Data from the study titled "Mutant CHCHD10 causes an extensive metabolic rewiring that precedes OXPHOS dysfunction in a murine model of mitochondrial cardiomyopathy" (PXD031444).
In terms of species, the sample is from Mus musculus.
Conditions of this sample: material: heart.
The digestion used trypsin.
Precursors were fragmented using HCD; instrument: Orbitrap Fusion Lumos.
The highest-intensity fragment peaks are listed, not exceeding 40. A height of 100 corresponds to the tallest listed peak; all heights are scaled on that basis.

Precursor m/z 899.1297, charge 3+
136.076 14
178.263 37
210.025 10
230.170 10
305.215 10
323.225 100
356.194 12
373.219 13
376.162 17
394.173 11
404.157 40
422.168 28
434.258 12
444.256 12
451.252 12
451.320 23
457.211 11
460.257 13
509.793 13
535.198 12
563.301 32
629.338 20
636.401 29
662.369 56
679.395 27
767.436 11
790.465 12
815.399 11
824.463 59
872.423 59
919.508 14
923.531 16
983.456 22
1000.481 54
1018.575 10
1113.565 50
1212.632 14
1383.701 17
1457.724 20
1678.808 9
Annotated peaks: 373.219 y3+, 444.256 y4+, 629.338 y6+, 815.399 y8+, 872.423 y9+, 1000.481 y10+, 1113.565 y11+, 1212.632 y12+, 1383.701 y14+, 790.465 b4+, 919.508 b5+, 460.257 b5++, 1018.575 b6+, 509.793 b6++, 356.194 y3-NH3+, 983.456 y10-NH3+, 451.252 b5-H2O++, 136.076 immonium Y, 305.215 whole tag
Peptide: EEVK[TMTpro]EVYMGNVIQGGEGQAPTR 99%
Molecular formula: C109[13C]7H188N30[15N]2O39S
Precursor mass error: +2.4 ppm
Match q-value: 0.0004
From protein: Acetyl-CoA acetyltransferase, mitochondrial (Acat1, Q8QZT1)
Position in protein: 81-102
Measured neutral mass: 2694.367 Da